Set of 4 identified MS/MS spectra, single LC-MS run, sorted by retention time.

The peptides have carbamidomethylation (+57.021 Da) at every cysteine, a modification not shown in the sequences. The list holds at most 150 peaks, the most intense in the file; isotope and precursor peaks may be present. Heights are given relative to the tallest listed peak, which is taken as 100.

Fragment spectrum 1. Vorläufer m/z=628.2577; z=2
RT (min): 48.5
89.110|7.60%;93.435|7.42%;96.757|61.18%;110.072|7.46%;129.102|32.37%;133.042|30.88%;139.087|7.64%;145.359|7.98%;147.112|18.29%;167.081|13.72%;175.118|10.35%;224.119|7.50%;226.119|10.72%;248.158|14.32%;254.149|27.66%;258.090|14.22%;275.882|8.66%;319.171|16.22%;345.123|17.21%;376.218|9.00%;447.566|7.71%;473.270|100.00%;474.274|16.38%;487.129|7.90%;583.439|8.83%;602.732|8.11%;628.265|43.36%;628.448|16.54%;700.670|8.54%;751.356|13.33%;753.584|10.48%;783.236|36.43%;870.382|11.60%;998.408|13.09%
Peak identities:
y1 +K	147.112
y2 +T	248.158
y3 +Q	376.218
y4 +P	473.270
y6 +YD	751.356
y8 +SC	998.408
b2 +CP	258.090
b3 +S	345.123
b6 +CYD	783.236
y1-H2O	129.102
a1	133.042
internal PQ	226.119
y4+i	474.274
Peptide call: CPSCYDPQTK
Conf.: very high, 99%
Other candidates: none
Explained intensity: 52%; Protein match: Gamma-butyrobetaine dioxygenase (TRIADDRAFT_25346, B3RYG1)

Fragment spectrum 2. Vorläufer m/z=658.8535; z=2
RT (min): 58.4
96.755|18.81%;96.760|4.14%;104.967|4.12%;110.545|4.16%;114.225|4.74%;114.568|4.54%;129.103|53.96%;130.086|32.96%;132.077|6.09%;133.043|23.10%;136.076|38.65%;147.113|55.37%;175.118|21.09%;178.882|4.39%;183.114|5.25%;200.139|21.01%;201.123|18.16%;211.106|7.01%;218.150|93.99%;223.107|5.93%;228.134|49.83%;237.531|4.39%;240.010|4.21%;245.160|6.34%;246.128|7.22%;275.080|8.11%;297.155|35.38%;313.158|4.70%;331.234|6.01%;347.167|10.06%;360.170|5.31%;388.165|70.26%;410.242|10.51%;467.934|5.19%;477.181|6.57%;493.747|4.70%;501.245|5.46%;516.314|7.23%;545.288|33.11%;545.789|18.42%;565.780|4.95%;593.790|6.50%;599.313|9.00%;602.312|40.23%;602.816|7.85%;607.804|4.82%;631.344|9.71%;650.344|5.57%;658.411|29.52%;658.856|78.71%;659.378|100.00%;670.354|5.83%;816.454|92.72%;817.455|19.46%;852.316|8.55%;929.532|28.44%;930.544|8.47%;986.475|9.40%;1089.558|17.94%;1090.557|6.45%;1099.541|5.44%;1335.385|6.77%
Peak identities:
y1 +K	147.113
y2 +A	218.150
y3 +I	331.234
y5 +NA	516.314
y6 +D	631.344
y8 +GK	816.454
y9 +I	929.532
y10 +C	1089.558
y10(2+)	545.288
y11(2+) +N	602.312
b2 +IN	228.134
b3 +C	388.165
b4 +I	501.245
b9	986.475
b9(2+)	493.747
b10 +I	1099.541
y1-H2O	129.103
y1-NH3	130.086
y2-NH3	201.123
y11-NH3(2+)	593.790
b2-NH3	211.106
a2	200.139
a3	360.170
precursor-NH3(2+)	650.344
precursor(2+)	658.856
internal NC	275.080
immonium C(cam)	133.043
y10(2+)+i	545.789
y11(2+)+i	602.816
y8+i	817.455
y10+i	1090.557
Peptide call: INCIGKDNAIAK
Conf.: very high, 99%
Other candidates: none
Explained intensity: 68%; Protein match: Lethal giant larvae homologue 2 domain-containing protein (TRIADDRAFT_31093, B3S8G3)

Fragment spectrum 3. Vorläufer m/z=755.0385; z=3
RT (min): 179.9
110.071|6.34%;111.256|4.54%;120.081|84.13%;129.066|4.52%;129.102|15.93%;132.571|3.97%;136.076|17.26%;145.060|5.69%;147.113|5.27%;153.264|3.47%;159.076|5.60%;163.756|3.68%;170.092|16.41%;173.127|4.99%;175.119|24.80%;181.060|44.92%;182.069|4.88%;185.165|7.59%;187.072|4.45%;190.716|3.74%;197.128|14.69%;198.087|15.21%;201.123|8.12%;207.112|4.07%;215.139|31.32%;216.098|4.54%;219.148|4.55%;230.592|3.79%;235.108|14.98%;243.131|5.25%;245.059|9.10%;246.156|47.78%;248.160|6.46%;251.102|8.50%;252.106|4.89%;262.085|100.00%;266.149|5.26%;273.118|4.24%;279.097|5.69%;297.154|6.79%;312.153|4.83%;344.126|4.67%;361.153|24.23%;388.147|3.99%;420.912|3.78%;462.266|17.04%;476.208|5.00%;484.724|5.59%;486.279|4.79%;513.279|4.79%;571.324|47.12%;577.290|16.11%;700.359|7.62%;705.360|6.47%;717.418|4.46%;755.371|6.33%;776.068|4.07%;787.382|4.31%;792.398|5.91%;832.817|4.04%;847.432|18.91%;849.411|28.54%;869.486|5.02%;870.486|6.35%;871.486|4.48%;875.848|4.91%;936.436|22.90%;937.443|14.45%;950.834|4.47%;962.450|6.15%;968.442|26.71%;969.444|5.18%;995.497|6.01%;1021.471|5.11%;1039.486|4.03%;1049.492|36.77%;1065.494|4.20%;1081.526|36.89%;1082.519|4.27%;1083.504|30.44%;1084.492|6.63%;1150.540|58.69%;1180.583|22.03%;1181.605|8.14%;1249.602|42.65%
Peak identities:
y1 +R	175.119
y4 +STV	462.266
y5 +D	577.290
y6 +Q	705.360
y7 +S	792.398
y8 +G	849.411
y9 +S	936.436
y10 +F	1083.504
b4	513.279
b8	968.442
b8(2+)	484.724
b9 +I	1081.526
b10 +V	1180.583
y10-H2O	1065.494
b8-NH3(2+)	476.208
a2	185.165
internal GSQ	273.118
internal GSQD	388.147
immonium H	110.071
immonium F	120.081
immonium Y	136.076
y9+i	937.443
b8+i	969.444
Peptide call: VIYHPNEDIVFSGSQDSTVR
Conf.: very high, 99%
Other candidates: none
Explained intensity: 34%; Protein match: Pre-mRNA-processing factor 19 (TRIADDRAFT_64168, B3S516)
Probable co-eluting peptide: NM[+15.9949]VTSDFEPLDAR, charge 2, m/z 755.85; its peaks: y2 246.156, b2 262.085, b3 361.153, y6 700.359, y7 847.432, y8 962.450, y9 1049.492, y10 1150.540, y11 1249.602

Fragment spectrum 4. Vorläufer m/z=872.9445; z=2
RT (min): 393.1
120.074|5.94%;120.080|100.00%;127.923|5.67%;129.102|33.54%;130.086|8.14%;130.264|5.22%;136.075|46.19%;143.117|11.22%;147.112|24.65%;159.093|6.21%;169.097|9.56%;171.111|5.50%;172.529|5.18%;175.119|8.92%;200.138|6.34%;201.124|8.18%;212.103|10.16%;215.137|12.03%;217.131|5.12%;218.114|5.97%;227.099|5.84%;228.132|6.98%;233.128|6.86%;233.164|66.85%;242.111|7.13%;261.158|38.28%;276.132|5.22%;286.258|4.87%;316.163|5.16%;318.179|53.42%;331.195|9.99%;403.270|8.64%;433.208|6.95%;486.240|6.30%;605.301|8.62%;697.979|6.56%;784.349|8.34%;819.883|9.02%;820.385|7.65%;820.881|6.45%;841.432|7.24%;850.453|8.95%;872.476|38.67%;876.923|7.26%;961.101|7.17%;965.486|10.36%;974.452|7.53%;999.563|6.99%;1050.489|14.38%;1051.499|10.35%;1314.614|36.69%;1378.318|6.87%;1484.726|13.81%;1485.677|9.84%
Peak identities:
y1 +K	147.112
y7	850.453
y8 +D	965.486
y11 +DSF	1314.614
y13 +GI	1484.726
b2 +IF	261.158
b3 +G	318.179
y1-H2O	129.102
y1-NH3	130.086
a2	233.164
internal GI-CO	143.117
internal GI	171.111
internal FQ	276.132
internal FGID	433.208
immonium F	120.080
Peptide call: IFGIDSFDSEFQLVK
Conf.: high, 90%
Other candidates: none
Explained intensity: 54%; Protein match: Dynein heavy chain, cytosolic (TRIADDRAFT_24890, B3RXD8)

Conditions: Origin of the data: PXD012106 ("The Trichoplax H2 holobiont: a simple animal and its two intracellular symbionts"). Taxon: Trichoplax sp. H2. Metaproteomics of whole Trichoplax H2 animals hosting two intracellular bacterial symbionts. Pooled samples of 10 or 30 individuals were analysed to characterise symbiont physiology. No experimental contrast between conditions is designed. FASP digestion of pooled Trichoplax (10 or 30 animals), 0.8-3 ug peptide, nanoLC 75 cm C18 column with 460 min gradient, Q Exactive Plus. Experimental condition: material: whole animals. The digestion used trypsin. Fragmentation used: HCD.